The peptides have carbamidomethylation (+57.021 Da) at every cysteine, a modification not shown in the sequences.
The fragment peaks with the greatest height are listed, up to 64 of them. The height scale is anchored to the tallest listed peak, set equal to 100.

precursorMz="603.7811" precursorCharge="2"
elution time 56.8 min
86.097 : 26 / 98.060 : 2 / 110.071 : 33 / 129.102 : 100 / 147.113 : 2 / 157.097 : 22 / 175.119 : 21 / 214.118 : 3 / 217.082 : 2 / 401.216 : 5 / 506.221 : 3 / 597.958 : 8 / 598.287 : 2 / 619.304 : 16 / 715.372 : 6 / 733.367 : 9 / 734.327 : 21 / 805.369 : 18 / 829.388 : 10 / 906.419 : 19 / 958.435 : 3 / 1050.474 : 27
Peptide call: GVGSTADLDQ[Deamidated]SR - 0.95
Monoisotopic mass: 1205.5524 Da; Precursor error: -3.9 ppm; Protein: Agglutination protein (tolC, Q88EE6); Organism: Pseudomonas putida; Order not shown by the fragments: G1-V2, D9-S11
Annotated peaks: 86.10 = immonium L/I | 129.10 = a2+ | 157.10 = b2+ | 175.12 = y1+ | 214.12 = b3+ | 217.08 = internal-Q[Deamidated]S | 506.22 = y4+ | 619.30 = y5+ | 734.33 = y6+ | 805.37 = y7+ | 906.42 = y8+ | 1050.47 = y10+

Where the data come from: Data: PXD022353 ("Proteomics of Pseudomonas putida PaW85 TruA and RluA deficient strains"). The sample under study is from Pseudomonas putida KT2440. Recorded for this sample: strain: PaW85 (KT2440 isogenic); material: whole cells; genotype: truA deletion; medium: M9 glucose + casamino acids; time: mid-log phase. Cleaved with trypsin. Acquired on LTQ Orbitrap XL.